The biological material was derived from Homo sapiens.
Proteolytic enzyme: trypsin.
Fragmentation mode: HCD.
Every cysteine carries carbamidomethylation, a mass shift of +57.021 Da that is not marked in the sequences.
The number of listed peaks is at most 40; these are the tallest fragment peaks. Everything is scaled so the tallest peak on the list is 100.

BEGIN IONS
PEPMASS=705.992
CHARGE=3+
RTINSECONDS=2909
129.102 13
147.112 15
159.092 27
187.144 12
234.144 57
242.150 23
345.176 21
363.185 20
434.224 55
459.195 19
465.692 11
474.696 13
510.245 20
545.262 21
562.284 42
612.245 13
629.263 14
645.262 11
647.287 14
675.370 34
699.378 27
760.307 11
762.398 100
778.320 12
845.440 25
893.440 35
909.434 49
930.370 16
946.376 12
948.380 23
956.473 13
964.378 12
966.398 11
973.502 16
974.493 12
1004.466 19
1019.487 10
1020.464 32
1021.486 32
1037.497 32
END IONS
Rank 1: WGSQSTMSTLQM[+15.9949]SLQAESK
How sure: very high, 99%
Formula: C87H142N24O33S2; Calculated monoisotopic mass: 2114.9613 Da; Explained intensity: 74%; Source protein: C-type lectin domain family 14 member A (CLEC14A, Q86T13); Location: 349-367; Organism: Homo sapiens
Ions assigned:
ion	m/z
y7	762.398
y2	234.144
y4	434.224
y8	909.434
y5	562.284
y6	675.370
y9-NH3	1020.464
y9	1037.497
immonium W	159.092
y8-CH4SO	845.440
b9-H2O	948.380
LQ internal	242.150
y3-H2O	345.176
y5-NH3	545.262
y9-H2O++	510.245
y3	363.185
b4	459.195
y1	147.112
b6-H2O	629.263
b6	647.287
y1-H2O	129.102
b7	778.320
b7-H2O	760.307
b9	966.398
y9-H2O	1019.487